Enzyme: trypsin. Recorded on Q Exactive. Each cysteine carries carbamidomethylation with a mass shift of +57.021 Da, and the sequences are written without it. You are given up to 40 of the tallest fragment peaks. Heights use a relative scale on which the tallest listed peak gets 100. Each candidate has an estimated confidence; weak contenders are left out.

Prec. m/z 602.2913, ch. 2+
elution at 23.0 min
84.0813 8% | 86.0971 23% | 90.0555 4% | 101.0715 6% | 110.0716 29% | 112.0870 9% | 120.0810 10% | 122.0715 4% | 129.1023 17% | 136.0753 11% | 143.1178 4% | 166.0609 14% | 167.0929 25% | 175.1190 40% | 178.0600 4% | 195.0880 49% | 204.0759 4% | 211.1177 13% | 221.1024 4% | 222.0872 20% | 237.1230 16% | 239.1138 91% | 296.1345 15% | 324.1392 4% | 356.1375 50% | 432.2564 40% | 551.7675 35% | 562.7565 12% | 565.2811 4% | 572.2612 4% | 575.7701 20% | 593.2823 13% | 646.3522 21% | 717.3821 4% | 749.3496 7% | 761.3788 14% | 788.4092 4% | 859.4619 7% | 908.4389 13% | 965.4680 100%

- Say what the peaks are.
  immonium L/I = 86.0971; immonium H = 110.0716; immonium R-NH3 = 112.0870; immonium F = 120.0810; HG-CO internal = 167.0929; y1 = 175.1190; HG internal = 195.0880; a2 = 211.1177; b2-H2O = 221.1024; b2 = 239.1138; b3 = 296.1345; y4 = 432.2564; y10++ = 551.7675; precursor-H2O++ = 593.2823; y6 = 646.3522; y7 = 761.3788; y8 = 908.4389; y9 = 965.4680

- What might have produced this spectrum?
  1. THGFDVDGISR, firm

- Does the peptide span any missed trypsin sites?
  The peptide contains none.

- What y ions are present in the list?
  y1, y4, y6, y7, y8, y9 and y10.

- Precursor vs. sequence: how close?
  theoretical_mz=602.2913; error=0.0 ppm.